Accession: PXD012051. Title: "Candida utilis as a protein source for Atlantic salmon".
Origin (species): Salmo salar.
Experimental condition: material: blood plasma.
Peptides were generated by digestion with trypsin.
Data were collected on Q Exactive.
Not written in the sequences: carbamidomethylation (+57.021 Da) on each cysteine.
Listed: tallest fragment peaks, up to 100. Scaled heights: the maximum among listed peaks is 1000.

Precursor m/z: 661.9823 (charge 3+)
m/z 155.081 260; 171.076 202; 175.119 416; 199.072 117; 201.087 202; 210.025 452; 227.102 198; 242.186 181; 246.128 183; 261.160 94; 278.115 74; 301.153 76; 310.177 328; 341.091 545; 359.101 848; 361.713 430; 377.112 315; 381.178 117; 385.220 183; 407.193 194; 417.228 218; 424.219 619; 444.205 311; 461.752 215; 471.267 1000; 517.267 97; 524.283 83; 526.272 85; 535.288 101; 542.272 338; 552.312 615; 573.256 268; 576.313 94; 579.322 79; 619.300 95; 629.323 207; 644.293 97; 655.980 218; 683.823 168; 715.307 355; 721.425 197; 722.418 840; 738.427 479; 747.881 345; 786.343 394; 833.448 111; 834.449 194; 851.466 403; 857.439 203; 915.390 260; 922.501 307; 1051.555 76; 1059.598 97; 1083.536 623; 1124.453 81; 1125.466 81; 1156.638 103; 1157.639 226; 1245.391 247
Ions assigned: y2 = 310.177, y3 = 424.219, y4 = 552.312, y6 = 722.418, y6^2 = 361.713, y7 = 851.466, y8 = 922.501, y8^2 = 461.752, y9 = 1051.555, y9^2 = 526.272, y12^2 = 683.823, y13^2 = 747.881, b3 = 377.112, y3-NH3 = 407.193, y4-NH3 = 535.288, y7-H2O = 833.448, y7-H2O^2 = 417.228, y9-H2O^2 = 517.267, b2-H2O = 199.072, b3-H2O = 359.101, b6-H2O = 715.307, b7-H2O = 786.343, b8-H2O = 915.390, p-H2O^3 = 655.980, internal-AE = 201.087, internal-IK = 242.186, internal-NY = 278.115
Possible identities:
- ESCIKDAEEAEGIKNYK | 0.99
Chemical formula: C83H134N22O32S; Monoisotopic mass: 1982.9255 Da; Precursor error: -0.2 ppm; Share of listed intensity explained: 51%; Protein's organism: Salmo salar; Measured neutral mass: 1982.925 Da; Order not fixed by the main ion series: E1-C3, D6-E8, G12-I13, Y16-K17